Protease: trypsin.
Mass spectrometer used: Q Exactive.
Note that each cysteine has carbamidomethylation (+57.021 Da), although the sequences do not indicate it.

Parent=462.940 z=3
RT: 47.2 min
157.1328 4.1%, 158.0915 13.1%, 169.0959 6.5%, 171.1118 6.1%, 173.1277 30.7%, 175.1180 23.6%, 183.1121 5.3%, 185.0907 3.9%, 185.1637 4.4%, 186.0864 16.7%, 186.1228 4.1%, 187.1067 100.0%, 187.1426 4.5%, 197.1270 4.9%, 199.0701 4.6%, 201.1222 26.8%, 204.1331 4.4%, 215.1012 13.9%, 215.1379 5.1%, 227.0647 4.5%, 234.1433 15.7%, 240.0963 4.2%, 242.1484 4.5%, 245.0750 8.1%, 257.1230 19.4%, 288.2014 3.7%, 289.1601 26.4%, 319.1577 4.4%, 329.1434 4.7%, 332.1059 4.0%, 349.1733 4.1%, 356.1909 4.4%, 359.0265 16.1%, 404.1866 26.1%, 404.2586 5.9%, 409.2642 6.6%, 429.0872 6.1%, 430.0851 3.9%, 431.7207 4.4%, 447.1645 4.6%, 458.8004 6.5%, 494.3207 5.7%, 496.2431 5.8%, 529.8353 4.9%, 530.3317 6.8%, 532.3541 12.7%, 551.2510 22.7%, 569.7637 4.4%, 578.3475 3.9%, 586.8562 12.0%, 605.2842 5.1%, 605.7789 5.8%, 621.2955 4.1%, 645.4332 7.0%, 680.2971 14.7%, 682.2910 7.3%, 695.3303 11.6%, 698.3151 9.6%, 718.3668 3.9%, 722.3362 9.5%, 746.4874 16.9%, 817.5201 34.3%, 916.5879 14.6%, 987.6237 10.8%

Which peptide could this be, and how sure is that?
DVNAAVATIKTKR (almost certain)

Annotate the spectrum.
158.0915 y1-NH3
171.1118 int AV
175.1180 y1
186.0864 int NA
187.1067 a2
187.1426 int TI-CO
197.1270 int TI-H2O
215.1012 b2
215.1379 int TI
242.1484 int AAV
257.1230 int NAA
329.1434 b3
356.1909 int VNAA
404.2586 y3
409.2642 y7^2
458.8004 y8^2
494.3207 y9^2
529.8353 y10^2
532.3541 y4
578.3475 y11-NH3^2
586.8562 y11^2
645.4332 y5
746.4874 y6
817.5201 y7
916.5879 y8
987.6237 y9

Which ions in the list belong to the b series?
b2 and b3.

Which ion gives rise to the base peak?
The peak at m/z 187.1067 comes from a2, that is, the first 2 residues (DV), charge 1+, minus CO.

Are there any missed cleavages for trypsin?
2, located after K10 and K12.